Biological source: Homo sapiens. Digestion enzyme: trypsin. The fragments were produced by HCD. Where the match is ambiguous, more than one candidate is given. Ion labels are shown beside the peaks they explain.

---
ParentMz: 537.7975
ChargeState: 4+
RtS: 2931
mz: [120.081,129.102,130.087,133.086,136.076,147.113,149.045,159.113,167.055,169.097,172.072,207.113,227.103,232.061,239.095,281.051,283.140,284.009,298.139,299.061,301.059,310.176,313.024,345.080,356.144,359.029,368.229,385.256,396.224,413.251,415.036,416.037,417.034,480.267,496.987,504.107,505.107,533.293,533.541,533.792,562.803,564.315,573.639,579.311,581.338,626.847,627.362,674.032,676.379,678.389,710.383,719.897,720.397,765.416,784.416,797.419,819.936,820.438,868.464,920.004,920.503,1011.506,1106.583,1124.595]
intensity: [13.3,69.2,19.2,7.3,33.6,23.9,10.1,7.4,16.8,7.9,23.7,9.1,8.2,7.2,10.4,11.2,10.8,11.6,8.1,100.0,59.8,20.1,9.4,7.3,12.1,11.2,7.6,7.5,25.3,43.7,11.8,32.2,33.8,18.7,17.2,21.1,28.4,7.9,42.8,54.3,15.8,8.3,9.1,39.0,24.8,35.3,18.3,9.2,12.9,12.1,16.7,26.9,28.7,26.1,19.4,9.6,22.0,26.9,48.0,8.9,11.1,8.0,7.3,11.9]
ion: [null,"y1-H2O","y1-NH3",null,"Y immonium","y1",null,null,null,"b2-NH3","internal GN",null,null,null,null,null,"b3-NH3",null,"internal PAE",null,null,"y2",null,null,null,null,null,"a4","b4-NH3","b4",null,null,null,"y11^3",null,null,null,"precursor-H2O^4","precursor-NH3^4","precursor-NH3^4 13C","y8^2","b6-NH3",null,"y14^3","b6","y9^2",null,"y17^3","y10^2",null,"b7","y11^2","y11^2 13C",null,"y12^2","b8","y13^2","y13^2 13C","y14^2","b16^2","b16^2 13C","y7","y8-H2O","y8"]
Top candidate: KGNLPAESVKILRDWMYK
Conf.: secure
Runners-up: -
Explained intensity: 60%
Stretches of unproven order: G2-L4, L12-M16